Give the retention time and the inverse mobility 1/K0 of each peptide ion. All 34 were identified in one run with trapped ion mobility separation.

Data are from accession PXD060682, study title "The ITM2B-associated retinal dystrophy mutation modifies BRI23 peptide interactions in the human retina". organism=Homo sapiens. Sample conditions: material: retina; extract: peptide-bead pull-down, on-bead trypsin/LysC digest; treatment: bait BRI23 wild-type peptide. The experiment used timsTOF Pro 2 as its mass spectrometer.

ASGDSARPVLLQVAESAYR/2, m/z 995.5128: 34.5 min, 1/K0 1.195
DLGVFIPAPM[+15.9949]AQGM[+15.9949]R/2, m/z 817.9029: 37.8 min, 1/K0 1.071
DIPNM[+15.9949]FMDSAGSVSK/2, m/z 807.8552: 34.1 min, 1/K0 1.041
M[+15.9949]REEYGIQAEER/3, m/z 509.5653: 11.3 min, 1/K0 0.811
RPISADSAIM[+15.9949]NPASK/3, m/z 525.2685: 12.5 min, 1/K0 0.836
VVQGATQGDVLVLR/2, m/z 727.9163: 26.3 min, 1/K0 1.013
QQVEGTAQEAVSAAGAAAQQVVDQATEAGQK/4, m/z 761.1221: 41.5 min, 1/K0 1.016
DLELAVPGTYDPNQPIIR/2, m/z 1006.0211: 37.1 min, 1/K0 1.183
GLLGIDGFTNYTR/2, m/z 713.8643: 36.2 min, 1/K0 1.018
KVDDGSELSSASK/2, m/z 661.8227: 7.2 min, 1/K0 0.935
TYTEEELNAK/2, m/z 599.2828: 11.8 min, 1/K0 0.923
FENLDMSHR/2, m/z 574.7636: 14.1 min, 1/K0 0.897
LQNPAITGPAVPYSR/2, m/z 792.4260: 24.5 min, 1/K0 1.054
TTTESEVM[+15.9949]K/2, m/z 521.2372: 5.2 min, 1/K0 0.807
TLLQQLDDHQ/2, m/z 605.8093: 26.8 min, 1/K0 0.941
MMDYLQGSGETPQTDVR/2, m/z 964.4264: 24.2 min, 1/K0 1.167
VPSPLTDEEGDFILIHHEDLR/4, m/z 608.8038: 34.8 min, 1/K0 0.888
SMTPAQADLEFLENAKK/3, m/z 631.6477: 34.2 min, 1/K0 0.882
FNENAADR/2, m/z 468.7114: 6.9 min, 1/K0 0.789
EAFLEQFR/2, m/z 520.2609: 30.2 min, 1/K0 0.865
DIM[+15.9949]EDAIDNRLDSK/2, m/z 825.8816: 28.7 min, 1/K0 1.090
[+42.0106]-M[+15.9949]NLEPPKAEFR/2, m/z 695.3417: 29.0 min, 1/K0 0.987
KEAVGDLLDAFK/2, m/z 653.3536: 34.3 min, 1/K0 0.996
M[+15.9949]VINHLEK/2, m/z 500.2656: 11.8 min, 1/K0 0.863
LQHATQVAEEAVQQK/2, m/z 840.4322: 13.9 min, 1/K0 1.106
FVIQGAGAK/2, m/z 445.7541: 15.1 min, 1/K0 0.786
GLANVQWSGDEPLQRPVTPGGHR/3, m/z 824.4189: 26.0 min, 1/K0 0.989
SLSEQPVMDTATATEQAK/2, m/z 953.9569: 19.6 min, 1/K0 1.135
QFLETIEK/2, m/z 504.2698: 22.1 min, 1/K0 0.858
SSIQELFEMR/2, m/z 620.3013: 37.1 min, 1/K0 0.933
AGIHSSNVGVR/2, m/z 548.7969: 7.4 min, 1/K0 0.871
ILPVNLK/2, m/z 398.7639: 20.6 min, 1/K0 0.771
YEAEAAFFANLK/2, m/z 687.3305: 35.9 min, 1/K0 0.975
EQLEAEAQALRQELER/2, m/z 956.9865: 35.0 min, 1/K0 1.236